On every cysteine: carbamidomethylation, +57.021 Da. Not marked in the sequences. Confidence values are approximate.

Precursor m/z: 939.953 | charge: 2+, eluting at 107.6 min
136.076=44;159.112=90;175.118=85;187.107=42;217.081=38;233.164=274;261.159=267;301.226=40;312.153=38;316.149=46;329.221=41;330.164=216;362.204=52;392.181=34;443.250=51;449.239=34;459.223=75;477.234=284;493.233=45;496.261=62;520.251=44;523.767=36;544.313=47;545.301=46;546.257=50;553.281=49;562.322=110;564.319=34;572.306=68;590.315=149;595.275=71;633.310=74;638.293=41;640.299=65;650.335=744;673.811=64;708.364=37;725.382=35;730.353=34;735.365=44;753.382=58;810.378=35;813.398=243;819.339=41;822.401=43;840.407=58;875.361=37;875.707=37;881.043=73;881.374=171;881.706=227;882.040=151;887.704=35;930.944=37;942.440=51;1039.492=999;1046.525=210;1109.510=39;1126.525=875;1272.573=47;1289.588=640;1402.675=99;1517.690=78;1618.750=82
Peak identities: imm Y = 136.076 | y1 = 175.118 | int(TD) = 217.081 | a2 = 233.164 | b2 = 261.159 | int(LTD-H2O) = 312.153 | int(LTD) = 330.164 | b3 = 362.204 | int(DLY) = 392.181 | int(LTDL) = 443.250 | a4 = 449.239 | b4-H2O = 459.223 | b4 = 477.234 | y4 = 496.261 | y9++ = 520.251 | y5 = 553.281 | a5 = 562.322 | b5-H2O = 572.306 | b5 = 590.315 | y6-NH3 = 633.310 | y6 = 650.335 | a6 = 725.382 | b6-H2O = 735.365 | b6 = 753.382 | y7 = 813.398 | b7-H2O = 822.401 | b7 = 840.407 | parent-H2O++ = 930.944 | y8 = 942.440 | y9 = 1039.492 | y10-NH3 = 1109.510 | y10 = 1126.525 | y11-NH3 = 1272.573 | y11 = 1289.588 | y12 = 1402.675 | y13 = 1517.690 | y14 = 1618.750
Best hit: FLTDLYSPEYPGPSHR, 0.99
Modifications: none; Molecular formula: C87H123N21O26; Bond coverage: 12 of 15; Protein match: Septin-7 (SEPTIN7, Q16181); Protein positions: 71-86; Organism: Homo sapiens; Observed mass: 1877.891 Da; Order taken from the database: F1-L2, P13-H15

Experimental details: Material from Homo sapiens was analysed. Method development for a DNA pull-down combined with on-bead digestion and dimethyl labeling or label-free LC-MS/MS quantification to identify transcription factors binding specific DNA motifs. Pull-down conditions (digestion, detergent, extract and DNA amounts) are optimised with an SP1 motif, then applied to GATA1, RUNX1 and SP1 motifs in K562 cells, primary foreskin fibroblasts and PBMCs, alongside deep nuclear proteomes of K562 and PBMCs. Sample details: strain: K562; treatment: none (nuclear proteome); extract: nuclear extract, FASP digest; method: label-free, SAX fractionation; fraction: SAX pH 5. Fragmentation | HCD.